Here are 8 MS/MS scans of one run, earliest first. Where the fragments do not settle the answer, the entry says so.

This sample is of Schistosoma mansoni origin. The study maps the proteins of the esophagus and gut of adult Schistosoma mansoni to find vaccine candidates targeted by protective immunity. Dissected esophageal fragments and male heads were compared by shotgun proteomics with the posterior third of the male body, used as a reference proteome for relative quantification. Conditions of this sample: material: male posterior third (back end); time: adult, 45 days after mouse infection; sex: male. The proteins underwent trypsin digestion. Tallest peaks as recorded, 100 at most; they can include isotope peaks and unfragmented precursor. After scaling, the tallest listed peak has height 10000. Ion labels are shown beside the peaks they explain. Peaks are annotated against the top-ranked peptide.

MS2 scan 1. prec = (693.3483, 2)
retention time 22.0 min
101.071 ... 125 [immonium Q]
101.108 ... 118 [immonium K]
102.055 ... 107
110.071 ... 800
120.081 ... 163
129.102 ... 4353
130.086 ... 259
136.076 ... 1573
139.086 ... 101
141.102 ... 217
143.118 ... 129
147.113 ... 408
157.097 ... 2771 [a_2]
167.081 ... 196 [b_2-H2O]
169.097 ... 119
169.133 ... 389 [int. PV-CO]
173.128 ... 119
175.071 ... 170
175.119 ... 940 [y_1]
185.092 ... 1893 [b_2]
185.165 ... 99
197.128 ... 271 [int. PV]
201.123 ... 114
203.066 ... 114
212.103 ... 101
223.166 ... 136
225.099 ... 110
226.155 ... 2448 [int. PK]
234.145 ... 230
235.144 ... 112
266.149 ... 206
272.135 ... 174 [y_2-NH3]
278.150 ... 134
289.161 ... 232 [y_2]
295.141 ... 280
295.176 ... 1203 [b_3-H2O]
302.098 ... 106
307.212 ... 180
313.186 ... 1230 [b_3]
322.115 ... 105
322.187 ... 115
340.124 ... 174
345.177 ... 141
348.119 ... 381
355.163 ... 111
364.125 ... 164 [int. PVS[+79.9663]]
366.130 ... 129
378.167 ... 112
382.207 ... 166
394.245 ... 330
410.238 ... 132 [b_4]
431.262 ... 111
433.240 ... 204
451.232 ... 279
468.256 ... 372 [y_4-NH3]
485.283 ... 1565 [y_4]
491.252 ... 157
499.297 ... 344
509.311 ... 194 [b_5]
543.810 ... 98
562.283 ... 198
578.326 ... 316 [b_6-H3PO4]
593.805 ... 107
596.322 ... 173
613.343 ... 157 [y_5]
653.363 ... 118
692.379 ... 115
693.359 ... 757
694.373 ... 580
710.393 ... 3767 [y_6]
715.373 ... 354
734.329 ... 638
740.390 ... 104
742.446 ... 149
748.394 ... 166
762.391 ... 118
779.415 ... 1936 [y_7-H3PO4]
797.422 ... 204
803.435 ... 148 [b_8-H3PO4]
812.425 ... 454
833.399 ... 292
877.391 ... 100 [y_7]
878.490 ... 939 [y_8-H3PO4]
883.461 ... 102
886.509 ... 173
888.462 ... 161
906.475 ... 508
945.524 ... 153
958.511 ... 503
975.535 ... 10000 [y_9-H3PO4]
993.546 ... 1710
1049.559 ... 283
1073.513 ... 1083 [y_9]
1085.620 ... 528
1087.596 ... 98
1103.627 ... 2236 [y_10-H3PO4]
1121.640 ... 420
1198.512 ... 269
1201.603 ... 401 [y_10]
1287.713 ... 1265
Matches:
1) SPKPVS[+79.9663]PQPVNR, 99%

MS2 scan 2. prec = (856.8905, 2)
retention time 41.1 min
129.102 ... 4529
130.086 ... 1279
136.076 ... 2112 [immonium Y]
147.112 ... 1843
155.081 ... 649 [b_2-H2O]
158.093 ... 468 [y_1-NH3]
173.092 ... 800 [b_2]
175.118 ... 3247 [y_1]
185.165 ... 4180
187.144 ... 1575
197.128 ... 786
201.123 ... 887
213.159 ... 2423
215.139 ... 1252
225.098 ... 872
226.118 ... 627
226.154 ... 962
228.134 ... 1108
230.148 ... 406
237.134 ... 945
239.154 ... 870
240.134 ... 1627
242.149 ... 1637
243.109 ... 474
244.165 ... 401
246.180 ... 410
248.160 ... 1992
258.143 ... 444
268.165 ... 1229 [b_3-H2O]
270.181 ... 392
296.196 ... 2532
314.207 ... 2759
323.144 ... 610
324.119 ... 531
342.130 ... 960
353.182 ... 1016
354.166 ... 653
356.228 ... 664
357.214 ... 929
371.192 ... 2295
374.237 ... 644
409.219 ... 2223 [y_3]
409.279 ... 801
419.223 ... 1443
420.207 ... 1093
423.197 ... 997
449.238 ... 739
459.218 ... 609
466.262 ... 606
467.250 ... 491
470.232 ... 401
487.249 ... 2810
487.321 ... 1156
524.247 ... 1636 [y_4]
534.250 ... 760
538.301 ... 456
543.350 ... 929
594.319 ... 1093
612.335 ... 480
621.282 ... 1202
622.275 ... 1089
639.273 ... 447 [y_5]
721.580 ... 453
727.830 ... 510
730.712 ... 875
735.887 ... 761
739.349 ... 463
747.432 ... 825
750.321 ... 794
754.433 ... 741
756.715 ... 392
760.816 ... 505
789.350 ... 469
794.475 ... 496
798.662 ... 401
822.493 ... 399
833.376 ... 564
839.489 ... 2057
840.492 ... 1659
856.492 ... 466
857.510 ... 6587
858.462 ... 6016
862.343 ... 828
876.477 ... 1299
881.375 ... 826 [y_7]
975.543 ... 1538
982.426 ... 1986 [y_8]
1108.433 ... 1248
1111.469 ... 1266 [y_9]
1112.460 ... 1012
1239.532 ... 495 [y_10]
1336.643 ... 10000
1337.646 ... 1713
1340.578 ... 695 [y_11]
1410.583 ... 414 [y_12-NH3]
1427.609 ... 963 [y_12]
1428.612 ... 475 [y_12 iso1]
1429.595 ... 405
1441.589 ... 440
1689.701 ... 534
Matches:
1) ATISTQETNQN[+0.9840]DYAR, 95%

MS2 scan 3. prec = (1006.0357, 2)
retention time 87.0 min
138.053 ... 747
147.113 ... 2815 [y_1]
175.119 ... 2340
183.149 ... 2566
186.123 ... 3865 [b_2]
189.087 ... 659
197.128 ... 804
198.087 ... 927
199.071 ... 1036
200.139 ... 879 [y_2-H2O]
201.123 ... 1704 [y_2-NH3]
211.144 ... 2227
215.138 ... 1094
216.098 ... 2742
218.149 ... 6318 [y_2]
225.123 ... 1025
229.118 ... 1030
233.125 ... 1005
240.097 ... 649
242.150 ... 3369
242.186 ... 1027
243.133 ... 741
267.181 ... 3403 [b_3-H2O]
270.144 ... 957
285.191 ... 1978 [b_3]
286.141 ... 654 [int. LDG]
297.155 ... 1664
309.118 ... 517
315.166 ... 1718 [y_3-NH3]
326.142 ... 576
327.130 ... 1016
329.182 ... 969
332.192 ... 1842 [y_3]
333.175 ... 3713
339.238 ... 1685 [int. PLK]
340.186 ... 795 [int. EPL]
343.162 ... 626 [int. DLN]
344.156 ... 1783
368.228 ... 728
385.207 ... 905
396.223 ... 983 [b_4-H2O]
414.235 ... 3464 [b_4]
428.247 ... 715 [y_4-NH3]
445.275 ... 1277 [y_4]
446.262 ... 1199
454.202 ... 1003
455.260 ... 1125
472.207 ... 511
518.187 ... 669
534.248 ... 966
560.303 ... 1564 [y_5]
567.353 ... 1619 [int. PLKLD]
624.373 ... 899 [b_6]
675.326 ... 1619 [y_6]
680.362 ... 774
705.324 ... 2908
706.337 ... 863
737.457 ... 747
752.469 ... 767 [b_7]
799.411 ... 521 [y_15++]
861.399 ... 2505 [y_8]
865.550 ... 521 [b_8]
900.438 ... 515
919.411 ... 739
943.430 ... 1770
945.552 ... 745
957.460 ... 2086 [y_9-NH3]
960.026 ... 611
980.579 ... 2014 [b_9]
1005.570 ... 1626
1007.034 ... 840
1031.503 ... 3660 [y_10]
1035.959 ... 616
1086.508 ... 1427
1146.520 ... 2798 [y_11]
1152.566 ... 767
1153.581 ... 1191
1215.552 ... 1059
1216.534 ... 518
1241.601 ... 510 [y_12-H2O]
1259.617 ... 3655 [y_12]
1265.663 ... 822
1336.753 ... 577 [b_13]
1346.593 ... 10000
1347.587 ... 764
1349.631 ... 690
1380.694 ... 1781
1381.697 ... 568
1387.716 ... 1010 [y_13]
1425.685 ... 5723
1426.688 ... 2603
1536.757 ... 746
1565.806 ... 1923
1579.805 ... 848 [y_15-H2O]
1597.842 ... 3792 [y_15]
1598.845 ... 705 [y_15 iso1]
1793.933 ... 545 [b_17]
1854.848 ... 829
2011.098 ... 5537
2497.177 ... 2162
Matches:
1) GKVEPLKLDGLGEN[+0.9840]DLNAK, 65%
2) GKVEPLKLDGLGENDLN[+0.9840]AK, 30%
Too few site-determining ions to place the modification firmly.

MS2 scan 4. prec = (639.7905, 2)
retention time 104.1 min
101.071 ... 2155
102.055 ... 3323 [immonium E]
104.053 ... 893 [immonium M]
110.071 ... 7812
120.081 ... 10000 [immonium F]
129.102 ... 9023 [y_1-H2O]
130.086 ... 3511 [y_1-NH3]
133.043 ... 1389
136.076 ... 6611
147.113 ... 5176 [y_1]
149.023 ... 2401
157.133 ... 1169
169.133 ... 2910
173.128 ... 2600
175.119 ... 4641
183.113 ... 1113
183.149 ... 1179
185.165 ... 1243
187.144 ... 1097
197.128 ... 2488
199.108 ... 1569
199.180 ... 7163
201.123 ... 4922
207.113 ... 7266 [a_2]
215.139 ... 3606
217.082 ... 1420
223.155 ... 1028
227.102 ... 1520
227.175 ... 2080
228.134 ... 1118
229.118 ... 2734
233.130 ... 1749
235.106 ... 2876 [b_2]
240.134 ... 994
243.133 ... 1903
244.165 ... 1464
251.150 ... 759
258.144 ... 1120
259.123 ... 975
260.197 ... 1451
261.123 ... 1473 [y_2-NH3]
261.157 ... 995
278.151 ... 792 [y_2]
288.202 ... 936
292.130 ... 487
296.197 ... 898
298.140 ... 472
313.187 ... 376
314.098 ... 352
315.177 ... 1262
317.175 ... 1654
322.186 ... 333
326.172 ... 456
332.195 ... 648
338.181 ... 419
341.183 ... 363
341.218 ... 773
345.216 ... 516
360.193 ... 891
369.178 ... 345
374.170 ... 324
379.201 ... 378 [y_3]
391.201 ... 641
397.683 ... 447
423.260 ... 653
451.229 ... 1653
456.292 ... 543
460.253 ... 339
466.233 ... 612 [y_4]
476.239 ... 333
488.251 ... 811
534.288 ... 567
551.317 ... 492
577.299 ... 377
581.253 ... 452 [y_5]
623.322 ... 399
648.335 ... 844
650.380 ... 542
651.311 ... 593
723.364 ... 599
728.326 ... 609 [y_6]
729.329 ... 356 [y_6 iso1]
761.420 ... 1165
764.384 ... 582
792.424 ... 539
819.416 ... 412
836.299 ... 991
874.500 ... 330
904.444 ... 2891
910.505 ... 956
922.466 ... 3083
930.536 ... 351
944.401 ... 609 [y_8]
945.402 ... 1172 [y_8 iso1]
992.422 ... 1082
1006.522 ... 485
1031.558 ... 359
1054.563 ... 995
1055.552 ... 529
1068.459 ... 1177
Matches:
1) SFVSEFDSTMK as its M+1 isotope, 95%

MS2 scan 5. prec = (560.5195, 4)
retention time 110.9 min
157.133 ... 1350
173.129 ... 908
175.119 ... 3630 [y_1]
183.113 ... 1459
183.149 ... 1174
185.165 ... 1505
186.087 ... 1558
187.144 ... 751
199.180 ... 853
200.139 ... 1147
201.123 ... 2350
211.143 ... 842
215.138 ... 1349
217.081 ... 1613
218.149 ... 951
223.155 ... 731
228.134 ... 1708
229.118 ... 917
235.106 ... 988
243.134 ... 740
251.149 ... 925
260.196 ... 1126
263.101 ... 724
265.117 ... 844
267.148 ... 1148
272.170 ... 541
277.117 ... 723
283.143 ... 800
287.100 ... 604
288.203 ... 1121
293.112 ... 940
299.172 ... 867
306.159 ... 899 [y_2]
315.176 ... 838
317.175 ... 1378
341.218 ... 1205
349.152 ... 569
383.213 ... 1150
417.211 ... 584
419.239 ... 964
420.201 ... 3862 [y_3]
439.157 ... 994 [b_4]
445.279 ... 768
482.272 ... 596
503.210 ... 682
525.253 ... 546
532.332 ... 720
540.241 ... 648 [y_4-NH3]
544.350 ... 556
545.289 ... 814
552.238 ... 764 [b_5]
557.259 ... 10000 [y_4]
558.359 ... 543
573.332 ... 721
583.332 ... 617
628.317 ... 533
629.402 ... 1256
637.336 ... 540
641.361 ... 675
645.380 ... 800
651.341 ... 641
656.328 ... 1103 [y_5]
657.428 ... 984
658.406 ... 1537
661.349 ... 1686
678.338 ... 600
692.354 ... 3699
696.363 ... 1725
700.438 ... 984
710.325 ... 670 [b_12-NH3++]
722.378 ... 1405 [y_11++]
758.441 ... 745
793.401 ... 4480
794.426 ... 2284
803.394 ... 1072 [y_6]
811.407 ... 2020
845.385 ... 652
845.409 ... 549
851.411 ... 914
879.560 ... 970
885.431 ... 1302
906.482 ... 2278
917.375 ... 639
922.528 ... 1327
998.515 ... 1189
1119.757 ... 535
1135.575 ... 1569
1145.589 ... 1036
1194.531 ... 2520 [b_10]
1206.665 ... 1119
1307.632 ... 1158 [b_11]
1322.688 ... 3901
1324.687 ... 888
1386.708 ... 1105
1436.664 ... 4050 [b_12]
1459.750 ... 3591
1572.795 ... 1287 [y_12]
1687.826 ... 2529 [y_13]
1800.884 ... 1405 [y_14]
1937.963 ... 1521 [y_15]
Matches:
1) N[+0.9840]GEHLDEIREIEFVHNMR, 95%

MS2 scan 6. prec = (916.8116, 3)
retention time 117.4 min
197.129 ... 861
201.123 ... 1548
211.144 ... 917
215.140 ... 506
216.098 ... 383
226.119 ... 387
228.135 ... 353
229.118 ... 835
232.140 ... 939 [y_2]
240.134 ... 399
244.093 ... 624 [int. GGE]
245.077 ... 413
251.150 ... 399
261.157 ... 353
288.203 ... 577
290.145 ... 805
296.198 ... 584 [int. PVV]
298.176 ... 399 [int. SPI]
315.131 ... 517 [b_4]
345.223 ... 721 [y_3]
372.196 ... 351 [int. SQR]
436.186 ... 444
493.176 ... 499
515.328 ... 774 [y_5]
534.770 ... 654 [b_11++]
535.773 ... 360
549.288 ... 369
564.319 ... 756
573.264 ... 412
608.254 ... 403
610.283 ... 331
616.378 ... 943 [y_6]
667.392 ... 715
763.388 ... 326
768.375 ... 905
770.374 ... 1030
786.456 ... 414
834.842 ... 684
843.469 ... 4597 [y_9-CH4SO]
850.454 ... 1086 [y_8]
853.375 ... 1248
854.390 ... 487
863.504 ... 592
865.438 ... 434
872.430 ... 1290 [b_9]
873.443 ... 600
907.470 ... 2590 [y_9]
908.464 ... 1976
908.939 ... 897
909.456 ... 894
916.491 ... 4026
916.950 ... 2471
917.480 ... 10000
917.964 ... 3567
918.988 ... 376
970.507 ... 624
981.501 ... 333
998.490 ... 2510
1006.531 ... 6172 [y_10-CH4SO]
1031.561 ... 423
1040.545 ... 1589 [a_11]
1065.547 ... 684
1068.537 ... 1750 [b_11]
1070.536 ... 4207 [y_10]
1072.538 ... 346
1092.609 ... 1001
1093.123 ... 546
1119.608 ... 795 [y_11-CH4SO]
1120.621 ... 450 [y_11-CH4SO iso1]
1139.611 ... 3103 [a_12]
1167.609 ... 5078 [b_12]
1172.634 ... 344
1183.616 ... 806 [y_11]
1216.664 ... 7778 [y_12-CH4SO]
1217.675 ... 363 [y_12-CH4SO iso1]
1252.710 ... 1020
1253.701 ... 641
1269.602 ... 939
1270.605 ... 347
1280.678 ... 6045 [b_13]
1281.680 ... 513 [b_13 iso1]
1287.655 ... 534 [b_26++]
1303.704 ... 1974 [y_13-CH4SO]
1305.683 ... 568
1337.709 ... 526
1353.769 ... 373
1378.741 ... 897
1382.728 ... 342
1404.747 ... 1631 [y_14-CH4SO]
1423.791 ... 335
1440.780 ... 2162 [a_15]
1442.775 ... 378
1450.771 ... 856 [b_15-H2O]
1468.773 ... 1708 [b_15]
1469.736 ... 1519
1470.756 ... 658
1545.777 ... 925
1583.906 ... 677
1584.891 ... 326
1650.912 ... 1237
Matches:
1) AGGESVSQRPVVITSPIYGSM[+15.9949]TGIIGR, 99%

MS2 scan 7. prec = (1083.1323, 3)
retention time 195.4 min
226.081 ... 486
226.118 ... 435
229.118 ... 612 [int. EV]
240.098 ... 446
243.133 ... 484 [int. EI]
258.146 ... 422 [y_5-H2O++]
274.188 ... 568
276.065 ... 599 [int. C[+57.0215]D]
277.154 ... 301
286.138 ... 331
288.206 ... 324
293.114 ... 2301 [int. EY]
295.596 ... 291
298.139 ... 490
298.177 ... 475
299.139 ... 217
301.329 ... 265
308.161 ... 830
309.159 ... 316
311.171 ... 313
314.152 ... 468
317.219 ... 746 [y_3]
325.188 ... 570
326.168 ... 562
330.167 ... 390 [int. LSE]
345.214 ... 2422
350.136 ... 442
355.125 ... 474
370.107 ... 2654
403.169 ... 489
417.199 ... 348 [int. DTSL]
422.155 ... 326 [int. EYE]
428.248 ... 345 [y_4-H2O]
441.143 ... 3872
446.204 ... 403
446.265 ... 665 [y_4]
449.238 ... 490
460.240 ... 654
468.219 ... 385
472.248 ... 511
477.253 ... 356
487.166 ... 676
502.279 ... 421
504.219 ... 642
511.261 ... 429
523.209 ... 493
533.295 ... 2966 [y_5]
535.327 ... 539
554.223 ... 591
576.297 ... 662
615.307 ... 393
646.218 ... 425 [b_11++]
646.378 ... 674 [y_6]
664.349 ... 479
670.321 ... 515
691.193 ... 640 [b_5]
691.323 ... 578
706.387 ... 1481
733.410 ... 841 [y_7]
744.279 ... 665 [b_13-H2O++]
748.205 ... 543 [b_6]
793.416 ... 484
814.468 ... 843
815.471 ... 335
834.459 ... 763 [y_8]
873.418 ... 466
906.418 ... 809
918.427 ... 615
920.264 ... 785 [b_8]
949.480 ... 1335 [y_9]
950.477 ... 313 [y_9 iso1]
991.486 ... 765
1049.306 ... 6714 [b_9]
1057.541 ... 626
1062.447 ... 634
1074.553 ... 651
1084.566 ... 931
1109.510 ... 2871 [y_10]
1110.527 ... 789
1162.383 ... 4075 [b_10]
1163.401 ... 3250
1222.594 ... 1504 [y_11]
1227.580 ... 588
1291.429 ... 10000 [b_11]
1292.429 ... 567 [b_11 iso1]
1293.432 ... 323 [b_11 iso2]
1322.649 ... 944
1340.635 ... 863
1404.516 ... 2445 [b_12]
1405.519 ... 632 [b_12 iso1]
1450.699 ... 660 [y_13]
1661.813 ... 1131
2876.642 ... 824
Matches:
1) C[+39.9949]YC[+57.0215]SHGGDEIELTEYEVLC[+57.0215]DTSLSELGK, 70%
2) other, 30%

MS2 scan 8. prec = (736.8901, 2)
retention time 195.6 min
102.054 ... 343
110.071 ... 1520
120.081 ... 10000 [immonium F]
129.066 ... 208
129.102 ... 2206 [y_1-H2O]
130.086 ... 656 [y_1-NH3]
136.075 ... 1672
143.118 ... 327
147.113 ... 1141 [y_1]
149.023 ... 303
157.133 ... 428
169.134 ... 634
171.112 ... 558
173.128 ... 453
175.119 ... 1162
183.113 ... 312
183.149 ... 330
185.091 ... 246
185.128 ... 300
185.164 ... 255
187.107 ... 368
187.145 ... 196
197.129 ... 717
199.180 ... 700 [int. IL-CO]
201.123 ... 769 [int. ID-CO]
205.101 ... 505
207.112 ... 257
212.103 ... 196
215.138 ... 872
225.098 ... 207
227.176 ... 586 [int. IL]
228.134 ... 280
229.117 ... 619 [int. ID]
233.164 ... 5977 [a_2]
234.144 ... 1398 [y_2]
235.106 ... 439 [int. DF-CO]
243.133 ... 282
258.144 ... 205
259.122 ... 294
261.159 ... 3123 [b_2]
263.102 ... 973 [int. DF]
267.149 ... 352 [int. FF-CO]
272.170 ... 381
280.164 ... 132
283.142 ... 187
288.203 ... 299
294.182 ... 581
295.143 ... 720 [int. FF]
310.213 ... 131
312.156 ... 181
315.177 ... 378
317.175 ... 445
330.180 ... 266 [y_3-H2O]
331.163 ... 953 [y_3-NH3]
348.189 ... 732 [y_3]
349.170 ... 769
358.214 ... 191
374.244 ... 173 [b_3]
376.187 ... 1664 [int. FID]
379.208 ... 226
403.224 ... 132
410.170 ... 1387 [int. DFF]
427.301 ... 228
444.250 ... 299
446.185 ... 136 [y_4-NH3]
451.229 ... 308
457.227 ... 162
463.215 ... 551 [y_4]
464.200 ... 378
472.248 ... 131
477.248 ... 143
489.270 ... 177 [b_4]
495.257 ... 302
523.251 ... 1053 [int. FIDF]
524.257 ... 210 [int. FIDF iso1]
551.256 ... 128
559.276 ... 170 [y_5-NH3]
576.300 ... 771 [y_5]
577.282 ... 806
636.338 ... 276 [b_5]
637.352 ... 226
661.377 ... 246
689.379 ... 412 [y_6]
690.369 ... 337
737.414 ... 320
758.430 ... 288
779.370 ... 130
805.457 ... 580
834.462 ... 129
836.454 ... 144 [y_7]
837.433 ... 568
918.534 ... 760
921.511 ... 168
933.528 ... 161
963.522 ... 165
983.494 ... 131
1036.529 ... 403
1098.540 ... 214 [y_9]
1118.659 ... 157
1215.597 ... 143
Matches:
1) IFIDFFILDNSK as its M+1 isotope, 85%
2) other, 15%